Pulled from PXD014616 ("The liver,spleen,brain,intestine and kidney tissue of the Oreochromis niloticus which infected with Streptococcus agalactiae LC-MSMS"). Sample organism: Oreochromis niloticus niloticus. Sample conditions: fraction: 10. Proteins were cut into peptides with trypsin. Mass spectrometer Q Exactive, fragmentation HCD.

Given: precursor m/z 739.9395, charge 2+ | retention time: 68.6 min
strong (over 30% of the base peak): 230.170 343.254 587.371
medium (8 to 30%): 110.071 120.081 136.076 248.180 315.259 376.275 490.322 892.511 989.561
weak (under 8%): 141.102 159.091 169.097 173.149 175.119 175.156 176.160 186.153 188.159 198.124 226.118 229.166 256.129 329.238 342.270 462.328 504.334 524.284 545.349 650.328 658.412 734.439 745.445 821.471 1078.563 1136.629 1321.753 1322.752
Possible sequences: {"[+229.1629]-IFPASFPNK[+229.1629]": "firm, 99%"}
Modified residues: a TMT 6/10/11-plex tag on the N-terminus and a TMT 6/10/11-plex tag on K9
Elemental formula: C66[13C]8H113N13[15N]2O16
Calculated monoisotopic mass: 1477.8699 Da
Bond coverage: 8 of 8
Order not shown by the fragments: none
Peaks accounted for: imm(F) = 120.081 | internal-PA-CO = 141.102 | internal-PA = 169.097 | cleaved tag = 230.170 | internal-PAS = 256.129 | a1 = 315.259 | b1 = 343.254 | y1 = 376.275 | a2 = 462.328 | b2 = 490.322 | b3 = 587.371 | b4 = 658.412 | y4 = 734.439 | b5 = 745.445 | y5 = 821.471 | b6 = 892.511 | b7 = 989.561 | y8 = 1136.629